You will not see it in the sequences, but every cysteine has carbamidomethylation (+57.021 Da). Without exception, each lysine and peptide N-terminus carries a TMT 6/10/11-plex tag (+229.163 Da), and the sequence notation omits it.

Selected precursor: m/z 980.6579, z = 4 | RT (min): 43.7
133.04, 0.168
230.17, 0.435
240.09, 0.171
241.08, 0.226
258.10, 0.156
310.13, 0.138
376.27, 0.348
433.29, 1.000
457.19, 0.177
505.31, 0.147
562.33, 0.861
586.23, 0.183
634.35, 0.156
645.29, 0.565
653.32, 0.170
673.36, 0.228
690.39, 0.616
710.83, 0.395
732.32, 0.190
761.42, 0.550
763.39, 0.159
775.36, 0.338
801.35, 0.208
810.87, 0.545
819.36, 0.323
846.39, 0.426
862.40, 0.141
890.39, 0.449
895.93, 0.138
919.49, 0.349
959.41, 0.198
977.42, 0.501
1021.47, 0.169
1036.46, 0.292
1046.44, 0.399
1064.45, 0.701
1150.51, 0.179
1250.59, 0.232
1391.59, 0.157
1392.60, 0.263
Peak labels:
376.27,y1+
433.29,y2+
562.33,y3+
690.39,y4+
761.42,y5+
919.49,y7+
1250.59,y10+
645.29,b5+
732.32,b6+
819.36,b7+
890.39,b8+
977.42,b9+
1064.45,b10+
1391.59,b13+
673.36,y4-NH3+
1392.60,y11-H2O+
801.35,b7-H2O+
959.41,b9-H2O+
1046.44,b10-H2O+
862.40,a8+
1036.46,a10+
240.09,int EQ-H2O
258.10,int EQ
457.19,int PTEE
586.23,int PTEEE
133.04,imm. C(cam)
230.17,cleaved tag
Candidate: EGGGDSSASSPTEEEQEQGEMSACSDEGTAQEGK
Chance of being right: 0.90
Could also be: nothing close
Molecular formula: C147[13C]8H245N41[15N]2O71S2; Explained intensity: 76%; Cleavages seen: 14 of 33; Protein: MARCKS-related protein (Marcksl1, P28667); Order taken from the database: E1-D5, P11-E13, E14-C24, S25-E27, G28-T29

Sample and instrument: The sample material stems from Mus musculus. Recorded for this sample: run type: fraction series; material: striatum; mixed conditions: vehicle + L-dopa and sitagliptin + L-dopa; fraction: fraction 01. Digestion protease: trypsin. Recorded with HCD fragmentation (instrument: Orbitrap Exploris 240).